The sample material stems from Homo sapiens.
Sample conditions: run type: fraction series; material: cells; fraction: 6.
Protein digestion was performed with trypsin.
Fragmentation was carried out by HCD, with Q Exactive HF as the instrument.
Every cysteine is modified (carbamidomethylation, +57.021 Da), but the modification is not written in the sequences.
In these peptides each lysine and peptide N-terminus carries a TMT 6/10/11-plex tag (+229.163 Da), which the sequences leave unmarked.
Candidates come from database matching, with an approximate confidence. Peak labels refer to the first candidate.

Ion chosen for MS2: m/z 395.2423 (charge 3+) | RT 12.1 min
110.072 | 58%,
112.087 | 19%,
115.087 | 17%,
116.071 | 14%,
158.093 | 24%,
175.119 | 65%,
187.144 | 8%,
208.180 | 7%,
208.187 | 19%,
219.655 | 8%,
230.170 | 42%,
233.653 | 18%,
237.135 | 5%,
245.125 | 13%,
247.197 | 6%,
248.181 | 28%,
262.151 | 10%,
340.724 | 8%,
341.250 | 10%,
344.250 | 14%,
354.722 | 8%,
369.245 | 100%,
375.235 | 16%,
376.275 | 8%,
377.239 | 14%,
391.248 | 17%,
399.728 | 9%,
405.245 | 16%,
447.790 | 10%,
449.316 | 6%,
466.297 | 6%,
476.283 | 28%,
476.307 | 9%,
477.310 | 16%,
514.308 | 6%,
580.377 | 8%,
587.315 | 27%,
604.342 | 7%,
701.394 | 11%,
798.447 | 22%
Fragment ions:
* 112.087 = Imm-R-NH3
* 158.093 = y1-NH3
* 175.119 = y1
* 230.170 = cleaved tag
* 233.653 = b2-NH3^2
* 245.125 = y2-NH3
* 262.151 = y2
* 354.722 = b4^2
* 375.235 = y3
* 399.728 = y7^2
* 405.245 = b5^2
* 466.297 = b2-NH3
* 476.283 = y4
* 580.377 = b3
* 587.315 = y5-NH3
* 604.342 = y5
* 701.394 = y6
* 798.447 = y7
Peptide: RPPQTLSR - 99%
Mods: only the fixed ones
Formula: C48[13C]4H91N16[15N]O14
Calculated mass: 1182.7036 Da
Precursor error: +1.2 ppm
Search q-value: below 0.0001
Protein match: Anterior gradient protein 3 (AGR3, Q8TD06)
Order not shown by the fragments: none